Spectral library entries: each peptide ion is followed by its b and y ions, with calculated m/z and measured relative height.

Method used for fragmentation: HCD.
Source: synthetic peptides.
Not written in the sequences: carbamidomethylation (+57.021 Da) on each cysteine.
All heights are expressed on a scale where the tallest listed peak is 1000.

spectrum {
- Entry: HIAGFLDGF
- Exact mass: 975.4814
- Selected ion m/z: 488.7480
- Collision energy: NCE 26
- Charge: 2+
mass      height    label
-----------------------------
166.086   826       y1
223.108   686       y2
251.150   201       b2
320.184   118       b6^2
322.187   65        b3
338.135   178       y3
377.698   103       b7^2
379.209   61        b4
451.219   28        y4
526.277   1000      b5
639.361   709       b6
754.388   726       b7
811.410   626       b8
}

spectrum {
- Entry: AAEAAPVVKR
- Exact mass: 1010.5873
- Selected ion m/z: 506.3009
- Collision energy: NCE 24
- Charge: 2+
mass      height    label
-----------------------------
143.081   329       b2
175.119   95        y1
272.124   348       b3
299.705   63        y5^2
335.224   60        y6^2
343.161   225       b4
370.742   83        y7^2
414.198   216       b5
435.264   490       y8^2
470.782   128       y9^2
598.404   1000      y5
669.441   324       y6
740.478   251       y7
869.520   153       y8
}

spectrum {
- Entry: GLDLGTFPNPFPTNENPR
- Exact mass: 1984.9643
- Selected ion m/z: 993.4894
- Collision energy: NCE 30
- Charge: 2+
mass      height    label
-----------------------------
171.113   37        b2
175.119   23        y1
272.172   73        y2
286.140   136       b3
386.215   51        y3
399.224   17        b4
515.257   24        y4
536.265   43        y9^2
557.293   30        b6
593.286   14        y10^2
629.300   27        y5
641.812   78        y11^2
704.361   44        b7
715.347   79        y12^2
730.348   22        y6
801.414   4         b8
827.401   424       y7
915.457   5         b9
974.469   47        y8
1071.522  456       y9
1159.578  6         b11
1185.565  67        y10
1282.617  1000      y11
1429.686  117       y12
1530.734  26        y13
1587.755  50        y14
}

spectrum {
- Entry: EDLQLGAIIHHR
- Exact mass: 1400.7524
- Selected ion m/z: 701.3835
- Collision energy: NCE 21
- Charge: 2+
mass      height    label
-----------------------------
175.119   239       y1
245.077   106       b2
312.178   404       y2
358.161   85        b3
402.235   16        y7^2
449.237   447       y3
458.777   38        y8^2
486.219   291       b4
522.807   253       y9^2
562.321   361       y4
579.349   1000      y10^2
599.304   312       b5
636.862   164       y11^2
656.325   64        b6
675.405   275       y5
727.362   147       b7
746.442   183       y6
803.464   998       y7
840.446   197       b8
916.548   459       y8
953.530   96        b9
1044.606  94        y9
1090.589  232       b10
1227.648  132       b11
}

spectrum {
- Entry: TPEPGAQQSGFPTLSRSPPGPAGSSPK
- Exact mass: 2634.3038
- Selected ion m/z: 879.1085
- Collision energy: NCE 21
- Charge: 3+
mass      height    label
-----------------------------
199.108   226       b2
244.166   152       y2
328.150   516       b3
331.198   39        y3
447.738   61        y10^2
482.225   40        b5
553.262   130       b6
612.820   37        y13^2
681.320   74        b7
768.412   352       y16^2
841.947   63        y17^2
870.457   180       y18^2
871.429   152       b17^2
894.468   105       y10
896.411   59        b9
913.973   260       y19^2
978.003   271       y20^2
1042.032  204       y21^2
1077.551  70        y22^2
1100.501  60        b11
1106.061  96        y23^2
1154.588  1000      y24^2
1196.580  94        b25^2
1219.109  138       y25^2
}

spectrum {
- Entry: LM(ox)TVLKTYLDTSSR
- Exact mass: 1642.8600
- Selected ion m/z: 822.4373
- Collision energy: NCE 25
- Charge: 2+
mass      height    label
-----------------------------
175.119   103       y1
261.127   298       b2
262.151   20        y2
362.174   241       b3
450.231   830       y4
461.243   299       b4
535.777   24        y9^2
565.258   164       y5
574.327   194       b5
592.320   32        y10^2
641.854   80        y11^2
678.342   199       y6
692.378   423       y12^2
702.422   34        b6
765.895   188       y13^2
803.470   124       b7
841.405   432       y7
942.453   1000      y8
966.533   36        b8
1070.548  786       y9
1079.617  35        b9
1183.632  739       y10
1194.644  322       b10
1282.700  131       y11
1383.748  256       y12
}

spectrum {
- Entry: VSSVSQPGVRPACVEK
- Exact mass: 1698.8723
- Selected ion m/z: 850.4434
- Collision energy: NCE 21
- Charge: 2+
mass      height    label
-----------------------------
147.113   143       y1
276.155   99        y2
588.299   227       b6
620.827   114       y11^2
664.343   180       y12^2
703.344   170       y6
713.877   110       y13^2
757.393   241       y14^2
777.391   328       b15^2
800.909   165       y15^2
859.445   139       y7
997.543   175       b10
1112.588  1000      y10
1327.679  137       y12
1424.731  98        b14
1553.774  149       b15
}

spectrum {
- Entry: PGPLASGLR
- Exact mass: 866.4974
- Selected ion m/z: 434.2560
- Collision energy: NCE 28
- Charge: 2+
mass      height    label
-----------------------------
155.081   344       b2
175.119   190       y1
252.134   36        b3
345.224   87        y3
357.219   1000      y7^2
365.218   84        b4
385.730   134       y8^2
432.257   267       y4
436.255   74        b5
503.294   504       y5
616.378   211       y6
713.430   311       y7
770.452   672       y8
}

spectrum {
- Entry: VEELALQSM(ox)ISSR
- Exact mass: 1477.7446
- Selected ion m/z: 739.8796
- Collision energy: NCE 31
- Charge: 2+
mass      height    label
-----------------------------
175.119   72        y1
229.118   780       b2
262.151   119       y2
349.183   272       y3
358.161   827       b3
462.267   148       y4
471.245   207       b4
542.282   287       b5
561.303   16        y10^2
609.302   132       y5
655.366   70        b6
696.334   687       y6
783.425   38        b7
824.393   871       y7
937.477   1000      y8
1008.514  886       y9
1121.598  265       y10
1250.641  204       y11
}

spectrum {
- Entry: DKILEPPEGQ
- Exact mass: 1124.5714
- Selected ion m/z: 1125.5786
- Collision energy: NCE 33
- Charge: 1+
mass      height    label
-----------------------------
147.076   7         y1
204.098   11        y2
244.129   28        b2
333.140   6         y3
357.213   34        b3
430.193   124       y4
470.297   17        b4
527.246   1000      y5
599.340   34        b5
656.289   8         y6
696.393   15        b6
769.373   3         y7
793.445   4         b7
882.457   2         y8
922.488   9         b8
979.509   6         b9
}

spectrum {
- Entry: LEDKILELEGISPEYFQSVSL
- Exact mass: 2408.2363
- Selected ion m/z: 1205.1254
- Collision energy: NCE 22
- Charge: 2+
mass      height    label
-----------------------------
405.234   28        y4
533.293   90        y5
599.340   67        b5
680.361   61        y6
712.424   113       b6
841.467   162       b7
954.551   154       b8
1003.012  84        b17^2
1046.528  99        b18^2
1069.520  258       y9
1083.593  271       b9
1096.062  323       b19^2
1139.578  184       b20^2
1140.615  99        b10
1156.552  818       y10
1253.699  1000      b11
1326.658  154       y12
1340.731  237       b12
1455.700  32        y13
}